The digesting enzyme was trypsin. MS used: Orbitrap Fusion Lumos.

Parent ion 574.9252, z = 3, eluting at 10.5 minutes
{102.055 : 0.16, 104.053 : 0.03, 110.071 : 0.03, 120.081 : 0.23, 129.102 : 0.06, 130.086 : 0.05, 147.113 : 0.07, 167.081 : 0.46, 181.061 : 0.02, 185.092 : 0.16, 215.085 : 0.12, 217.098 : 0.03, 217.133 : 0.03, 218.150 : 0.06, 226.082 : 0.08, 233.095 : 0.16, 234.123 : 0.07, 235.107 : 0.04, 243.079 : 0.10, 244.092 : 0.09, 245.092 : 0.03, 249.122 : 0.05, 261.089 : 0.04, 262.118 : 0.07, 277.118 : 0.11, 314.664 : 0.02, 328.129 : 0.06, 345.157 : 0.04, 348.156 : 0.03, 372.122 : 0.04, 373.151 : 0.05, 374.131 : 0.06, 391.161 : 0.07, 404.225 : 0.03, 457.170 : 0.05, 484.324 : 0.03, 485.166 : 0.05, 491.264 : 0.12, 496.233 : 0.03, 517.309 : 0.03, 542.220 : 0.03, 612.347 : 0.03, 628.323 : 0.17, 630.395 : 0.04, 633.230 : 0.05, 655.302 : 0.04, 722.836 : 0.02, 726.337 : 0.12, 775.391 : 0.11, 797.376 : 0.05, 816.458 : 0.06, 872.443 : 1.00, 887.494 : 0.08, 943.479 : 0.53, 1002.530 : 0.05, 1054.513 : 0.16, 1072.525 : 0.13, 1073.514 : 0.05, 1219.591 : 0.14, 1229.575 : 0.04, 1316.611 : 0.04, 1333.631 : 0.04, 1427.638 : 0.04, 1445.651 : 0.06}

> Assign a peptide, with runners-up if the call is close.
EMENFEAPFHC(cam)LAK (near certain)

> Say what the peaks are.
- 872.443: y7
- 943.479: y8
- 120.081: immonium F
- 628.323: y5
- 102.055: a1
- 233.095: a2
- 1054.513: y9-H2O
- 1219.591: y10
- 1072.525: y9
- 726.337: int PFHC(cam)LA
- 491.264: y4
- 277.118: int FE
- 775.391: y6
- 243.079: b2-H2O
- 244.092: int EN
- 226.082: int EN-H2O
- 391.161: int ENF
- 234.123: int NF-CO
- 147.113: y1
- 262.118: int NF
- 129.102: y1-H2O
- 1445.651: y12-NH3
- 218.150: y2
- 633.230: b5-H2O
- 130.086: y1-NH3
- 373.151: int ENF-H2O
- 249.122: int FE-CO
- 655.302: int PFHC(cam)L
- 261.089: b2
- 345.157: int C(cam)LA
- 1316.611: y11-NH3
- 1333.631: y11
- 372.122: b3-H2O
- 542.220: int PFHC(cam)
- 104.053: immonium M
- 110.071: immonium H
- 348.156: int FEA
- 314.664: y5(2+)
- 722.836: y12-H2O(2+)

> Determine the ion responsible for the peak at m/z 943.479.
The m/z 943.479 peak is y8, meaning the last 8 residues (APFHCLAK), charge 1+.

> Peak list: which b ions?
b2.